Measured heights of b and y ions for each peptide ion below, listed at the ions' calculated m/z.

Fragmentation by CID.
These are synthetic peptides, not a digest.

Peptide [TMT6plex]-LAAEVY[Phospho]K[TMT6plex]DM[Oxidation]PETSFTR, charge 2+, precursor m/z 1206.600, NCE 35
343.254	2	b1
414.291	7	b2
423.235	3	y3
485.328	7	b3
492.726	3	y8^2
510.267	6	y4
611.315	18	y5
614.371	16	b4
713.440	11	b5
714.881	9	b8^2
740.357	9	y6
788.398	1	b9^2
836.925	6	b10^2
837.410	29	y7
850.384	1	y11^2
899.918	4	y12^2
901.446	2	b11^2
956.469	4	b6
964.439	2	y13^2
984.445	69	y8
999.958	4	y14^2
1035.476	11	y15^2
1069.020	1	b14^2
1099.472	9	y9
1119.544	17	b15^2
1313.727	8	b7
1428.754	100	b8
1456.730	2	y10
1575.789	12	b9
1699.760	3	y11
1798.828	3	y12
1801.885	4	b11
1998.908	3	y14

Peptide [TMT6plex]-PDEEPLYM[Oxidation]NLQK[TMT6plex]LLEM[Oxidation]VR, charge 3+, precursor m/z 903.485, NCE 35
442.250	100	b2
700.335	50	b4
1005.060	50	y14^2
1134.103	100	y16^2
1144.616	100	b15^2
1267.668	50	b17^2

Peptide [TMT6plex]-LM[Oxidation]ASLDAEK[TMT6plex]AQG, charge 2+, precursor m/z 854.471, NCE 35
343.254	14	b1
490.290	6	b2
561.327	5	b3
632.393	31	y4
648.359	6	b4
717.407	34	b9^2
752.926	41	b10^2
761.443	17	b5
816.955	52	b11^2
832.473	100	y6
876.470	48	b6
947.500	25	y7
1060.584	12	y8
1076.550	14	b8
1147.616	19	y9
1218.653	14	y10
1365.688	8	y11

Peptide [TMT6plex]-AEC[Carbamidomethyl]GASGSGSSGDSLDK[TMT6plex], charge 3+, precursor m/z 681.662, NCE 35
301.207	2	b1
302.697	3	y3^2
346.213	4	y4^2
376.276	31	y1
430.250	8	b2
475.753	6	y7^2
491.303	100	y2
519.269	2	y8^2
547.780	15	y9^2
590.281	15	b3
604.387	20	y3
619.807	12	y11^2
647.302	10	b4
663.323	41	y12^2
691.419	16	y4
718.339	15	b5
727.352	7	y14^2
805.371	14	b6
806.446	10	y5
807.367	10	y15^2
862.393	10	b7
863.467	23	y6
871.889	4	y16^2
949.425	11	b8
950.499	7	y7
1006.446	6	b9
1037.531	3	y8
1093.478	5	b10
1094.553	5	y9
1180.510	4	b11
1352.559	2	b13

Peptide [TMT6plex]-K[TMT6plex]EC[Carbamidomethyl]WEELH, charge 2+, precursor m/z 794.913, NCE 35
269.161	2	y2
527.246	12	y4
531.794	3	b4^2
587.428	4	b1
596.315	13	b5^2
660.837	89	b6^2
713.325	2	y5
716.471	15	b2
717.379	100	b7^2
873.356	2	y6
876.501	1	b3
1002.399	2	y7
1062.581	2	b4
1191.623	6	b5
1320.666	11	b6
1433.750	24	b7